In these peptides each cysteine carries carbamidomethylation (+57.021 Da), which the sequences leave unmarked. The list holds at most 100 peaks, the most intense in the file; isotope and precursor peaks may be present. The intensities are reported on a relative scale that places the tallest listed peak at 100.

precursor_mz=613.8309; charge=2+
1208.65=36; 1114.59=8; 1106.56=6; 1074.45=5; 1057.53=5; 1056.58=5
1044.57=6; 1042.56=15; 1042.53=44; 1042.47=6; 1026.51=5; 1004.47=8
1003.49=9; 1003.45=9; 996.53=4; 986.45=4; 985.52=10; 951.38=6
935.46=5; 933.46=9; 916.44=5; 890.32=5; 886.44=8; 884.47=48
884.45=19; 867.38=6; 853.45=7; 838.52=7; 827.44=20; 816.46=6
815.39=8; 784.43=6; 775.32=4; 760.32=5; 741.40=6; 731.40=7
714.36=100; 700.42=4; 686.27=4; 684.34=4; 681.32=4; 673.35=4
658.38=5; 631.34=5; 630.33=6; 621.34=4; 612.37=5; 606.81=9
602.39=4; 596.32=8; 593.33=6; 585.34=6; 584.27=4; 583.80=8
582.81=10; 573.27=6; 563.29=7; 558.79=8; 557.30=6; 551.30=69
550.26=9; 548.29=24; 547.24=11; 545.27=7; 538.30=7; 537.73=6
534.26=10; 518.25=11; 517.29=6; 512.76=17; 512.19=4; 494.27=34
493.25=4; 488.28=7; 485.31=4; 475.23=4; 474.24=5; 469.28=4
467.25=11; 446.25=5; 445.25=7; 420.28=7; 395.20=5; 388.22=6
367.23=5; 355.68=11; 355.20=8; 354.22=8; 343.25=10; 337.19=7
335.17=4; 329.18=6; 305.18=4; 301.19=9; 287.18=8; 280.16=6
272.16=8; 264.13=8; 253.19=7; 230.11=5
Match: LAGTGLYGVYGR
Certainty: 99%
Modified residues: none
Formula: C56H87N15O16
Theoretical neutral mass: 1225.6455 Da
Mass error: +1.4 ppm
Explained intensity: 40%
Taxon: Caulobacter vibrioides
Stretches of unproven order: Y10-R12
Peak annotations: 230.11 int. AGT, 272.16 int. TGL, 395.20 y3, 494.27 y4, 512.76 y10-H2O 2+, 534.26 y5-NH3, 548.29 y11-H2O 2+, 551.30 y5, 557.30 y11 2+, 714.36 y6, 827.44 y7, 884.47 y8, 985.52 y9, 1042.53 y10

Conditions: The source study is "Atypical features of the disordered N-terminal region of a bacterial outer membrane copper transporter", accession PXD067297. Sample organism: Caulobacter vibrioides NA1000. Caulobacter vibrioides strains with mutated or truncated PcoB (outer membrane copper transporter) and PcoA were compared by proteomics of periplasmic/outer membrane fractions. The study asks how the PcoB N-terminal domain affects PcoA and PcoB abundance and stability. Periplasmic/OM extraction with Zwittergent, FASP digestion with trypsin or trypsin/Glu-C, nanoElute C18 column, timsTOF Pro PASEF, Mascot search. Recorded for this sample: strain: NA1000; medium: PYE. The enzyme used for digestion was trypsin. Acquisition was done on timsTOF Pro.